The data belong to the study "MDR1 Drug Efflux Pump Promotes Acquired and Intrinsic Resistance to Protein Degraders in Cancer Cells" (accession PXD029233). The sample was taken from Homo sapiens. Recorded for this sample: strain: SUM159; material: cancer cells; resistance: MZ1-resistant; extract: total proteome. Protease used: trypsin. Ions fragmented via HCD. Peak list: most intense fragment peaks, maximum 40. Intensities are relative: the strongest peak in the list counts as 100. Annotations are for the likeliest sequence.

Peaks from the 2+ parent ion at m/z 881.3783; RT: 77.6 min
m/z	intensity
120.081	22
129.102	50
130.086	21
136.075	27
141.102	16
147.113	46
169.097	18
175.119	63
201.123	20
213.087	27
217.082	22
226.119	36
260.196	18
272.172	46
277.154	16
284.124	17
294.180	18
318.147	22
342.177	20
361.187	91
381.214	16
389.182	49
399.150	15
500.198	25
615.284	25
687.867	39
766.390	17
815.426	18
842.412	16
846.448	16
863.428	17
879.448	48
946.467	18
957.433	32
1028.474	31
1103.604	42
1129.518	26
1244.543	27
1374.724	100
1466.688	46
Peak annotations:
- 147.113: y1+ +K
- 294.180: y2+ +F
- 381.214: y3+ +S
- 615.284: y5+ +M[+31.9898]A
- 842.412: y7+ +QV
- 957.433: y8+ +D
- 1028.474: y9+ +A
- 1129.518: y10+ +T
- 1244.543: y11+ +D
- 129.102: y1-H2O+
- 130.086: y1-NH3+
- 277.154: y2-NH3+
- 213.087: b2-H2O+
- 284.124: b3-H2O+
- 399.150: b4-H2O+
- 500.198: b5-H2O+
- 120.081: Imm-F
Call: ETADTDTADQVM[+31.9898]ASFK
Posterior probability: 90%
Elemental formula: C71H112N18O32S | Precursor error: +0.6 ppm | Matched intensity: 35% | Source protein: Alpha-actinin-1 (ACTN1, P12814) | Organism: Homo sapiens | Precursor neutral mass: 1760.742 Da